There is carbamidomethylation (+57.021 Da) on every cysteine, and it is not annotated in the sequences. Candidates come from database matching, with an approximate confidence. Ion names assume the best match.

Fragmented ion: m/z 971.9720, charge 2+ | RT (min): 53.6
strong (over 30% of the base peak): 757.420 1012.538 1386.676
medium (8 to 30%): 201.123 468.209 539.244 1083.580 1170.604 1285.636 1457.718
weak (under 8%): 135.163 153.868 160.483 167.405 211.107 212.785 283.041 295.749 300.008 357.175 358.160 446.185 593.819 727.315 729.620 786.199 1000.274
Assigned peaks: y7+ 757.420, y10+ +PGT 1012.538, y11+ +A 1083.580, y12+ +S 1170.604, y13+ +D 1285.636, y14+ +T 1386.676, y15+ +A 1457.718, b3+ +EVE 358.160, b2-H2O+ 211.107, b4-H2O+ 468.209, b5-H2O+ 539.244, a2+ 201.123, internal VEQ 357.175
Suggested sequence: EVEQATDSAPGTPATEALR - 90%
Mods: none
Theoretical neutral mass: 1941.9280 Da
Precursor error: +0.8 ppm
Intensity explained: 75%
Bonds covered: 8 of 18
From protein: Malonyl-CoA decarboxylase, mitochondrial (MLYCD, A0A671UW74)
Residues: 369-387
Protein's organism: Sparus aurata
Neutral mass: 1941.929 Da
Stretches of unproven order: E1-E3, P10-T12, P13-R19

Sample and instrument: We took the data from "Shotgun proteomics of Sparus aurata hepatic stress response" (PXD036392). The biological material was derived from Sparus aurata. Recorded for this sample: material: liver; trial: overcrowding; time: 54 days. The proteins had been digested by trypsin. Tandem mass spectra were obtained on Q Exactive.